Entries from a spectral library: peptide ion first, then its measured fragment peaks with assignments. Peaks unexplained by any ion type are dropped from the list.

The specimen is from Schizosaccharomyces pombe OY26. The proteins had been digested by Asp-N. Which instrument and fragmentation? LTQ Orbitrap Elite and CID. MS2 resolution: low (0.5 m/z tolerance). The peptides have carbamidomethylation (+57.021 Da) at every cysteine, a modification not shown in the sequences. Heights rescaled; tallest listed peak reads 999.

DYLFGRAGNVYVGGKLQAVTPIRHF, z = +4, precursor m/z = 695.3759
251.04 179 a2
279.05 103 b2
392.15 64 b3
539.21 44 b4
547.54 173 b10^2+
555.29 53 y4-NH3
629.02 101 b11^2+
669.36 364 y5
670.39 154 y5 isotope
712.74 479 y13^2+
726.42 89 b14-H2O^2+
761.86 353 y14^2+
770.40 200 y6
834.59 999 y23^3+ or y15-H2O^2+
843.38 281 y15^2+
940.45 57 y8
955.69 70 b18^2+
994.38 56 b9
1093.42 110 b10
1094.58 89 b10 isotope
Assignment confidence: confident

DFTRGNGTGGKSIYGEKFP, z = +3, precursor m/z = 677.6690
591.94 40 y11^2+
639.54 999 y18^3+ or b18^3+
820.98 213 b16^2+
831.41 38 b8-H2O
885.26 808 y17^2+ or b17^2+
906.32 38 b9
958.35 129 y18^2+ or b18^2+
Assignment confidence: confident

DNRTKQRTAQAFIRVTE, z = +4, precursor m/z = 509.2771
563.12 763 b14^3+
615.25 311 b5
617.43 836 y5
618.47 382 y5 isotope
629.89 990 b16^3+
636.23 999 b11^2+
709.49 259 b12^2+
764.48 257 y6
Assignment confidence: confident

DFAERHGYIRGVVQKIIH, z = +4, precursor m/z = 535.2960
156.10 38 y1
235.06 155 a2
263.20 44 b2
269.11 36 y2
510.30 26 y4
559.45 114 y14^3+
602.57 129 y15^3+
624.25 129 b16^3+
626.35 999 y16^3+
661.90 93 b17^3+
691.94 74 y12^2+
760.52 24 y13^2+
Assignment confidence: confident